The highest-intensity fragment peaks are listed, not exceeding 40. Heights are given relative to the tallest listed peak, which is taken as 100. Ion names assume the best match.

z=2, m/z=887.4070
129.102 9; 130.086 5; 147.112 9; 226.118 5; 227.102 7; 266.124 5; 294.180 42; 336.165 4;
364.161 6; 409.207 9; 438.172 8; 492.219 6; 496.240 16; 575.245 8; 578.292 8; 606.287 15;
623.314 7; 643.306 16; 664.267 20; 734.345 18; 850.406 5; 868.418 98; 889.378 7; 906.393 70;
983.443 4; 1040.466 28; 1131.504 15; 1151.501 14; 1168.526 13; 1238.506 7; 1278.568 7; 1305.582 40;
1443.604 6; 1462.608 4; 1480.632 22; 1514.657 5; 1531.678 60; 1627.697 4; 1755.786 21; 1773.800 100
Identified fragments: 1773.800 -> precursor; 868.418 -> y7; 906.393 -> b8; 1531.678 -> y13; 294.180 -> y2; 1305.582 -> y11; 1040.466 -> y9; 1480.632 -> b13; 664.267 -> int PEHQGD; 734.345 -> b6; 496.240 -> y4; 643.306 -> y5; 606.287 -> b5; 1131.504 -> b10; 1151.501 -> y10-NH3; 1168.526 -> y10; 147.112 -> y1; 129.102 -> y1-H2O; 409.207 -> y3; 575.245 -> int PQFSD; 578.292 -> a5; 438.172 -> int HQGD; 227.102 -> int PE; 1278.568 -> b11; 492.219 -> int PEHQ; 364.161 -> int PEH; 850.406 -> y7-H2O; 130.086 -> y1-NH3; 266.124 -> int HQ; 1514.657 -> y13-NH3; 226.118 -> int PQ; 983.443 -> y8; 1462.608 -> b13-H2O; 1627.697 -> b14
Likeliest peptide: [Formyl]-LTPEHQGDPQFSDFK
How sure: 80%
Next best: LT[Formyl]PEHQGDPQFSDFK (5%)
Source protein: Type IX secretion system membrane protein PorP/SprF (Fjoh_3951, A5FCV6); Position in protein: 130-144; Species: Flavobacterium johnsoniae

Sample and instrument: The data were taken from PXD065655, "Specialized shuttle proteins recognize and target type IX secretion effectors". The biological source of the sample is Flavobacterium johnsoniae. Conditions of this sample: strain: CJ1827 (streptomycin-resistant derivative of ATCC 17061); material: cell lysate; medium: Casitone Yeast Extract (CYE); extract: anti-GFP co-immunoprecipitation after DSSO cross-linking. Enzymatic digestion was performed using trypsin. Instrument used: Q Exactive Plus. Multiply charged fragments may be listed at their singly charged m/z, since the data were charge-deconvoluted.